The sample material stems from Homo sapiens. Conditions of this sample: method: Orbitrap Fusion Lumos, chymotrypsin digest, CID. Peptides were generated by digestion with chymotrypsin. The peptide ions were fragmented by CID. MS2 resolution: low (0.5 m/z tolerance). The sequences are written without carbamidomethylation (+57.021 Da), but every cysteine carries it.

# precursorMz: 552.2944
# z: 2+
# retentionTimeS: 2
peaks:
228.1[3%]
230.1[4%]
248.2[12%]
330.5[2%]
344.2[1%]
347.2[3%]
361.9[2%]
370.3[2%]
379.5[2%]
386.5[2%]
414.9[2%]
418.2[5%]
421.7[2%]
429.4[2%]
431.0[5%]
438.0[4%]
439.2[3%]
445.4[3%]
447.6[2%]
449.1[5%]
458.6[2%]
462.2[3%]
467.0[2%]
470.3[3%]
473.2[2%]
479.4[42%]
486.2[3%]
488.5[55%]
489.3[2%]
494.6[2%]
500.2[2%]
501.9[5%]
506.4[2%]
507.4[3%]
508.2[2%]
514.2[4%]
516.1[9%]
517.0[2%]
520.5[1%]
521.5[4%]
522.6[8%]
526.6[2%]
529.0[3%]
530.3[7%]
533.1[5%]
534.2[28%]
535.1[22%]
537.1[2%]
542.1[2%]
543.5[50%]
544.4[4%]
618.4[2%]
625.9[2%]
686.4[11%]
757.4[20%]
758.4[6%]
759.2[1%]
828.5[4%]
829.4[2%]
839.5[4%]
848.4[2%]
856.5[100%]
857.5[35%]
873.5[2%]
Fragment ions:
m/z 248.2: y2 +KT
m/z 347.2: y3 +V
m/z 418.2: y4 +A
m/z 686.4: b6
m/z 757.4: b7 +A
m/z 856.5: b8 +V
m/z 530.3: y5-NH3
m/z 839.5: b8-NH3
m/z 543.5: prec-H2O 2+
m/z 758.4: b7 iso1
m/z 857.5: b8 iso1
Proposed sequence: TRQNGEAVKT [near certain, 99%]
PTMs: none; Elemental formula: C44H78N16O17; Error: +1.1 ppm; Explained intensity: 47%; Bonds covered: 3 of 9; Protein match: Immunoglobulin heavy constant mu (IGHM, P01871); Cleavage: one end was not made by the enzyme; Order taken from the database: T1-E6, K9-T10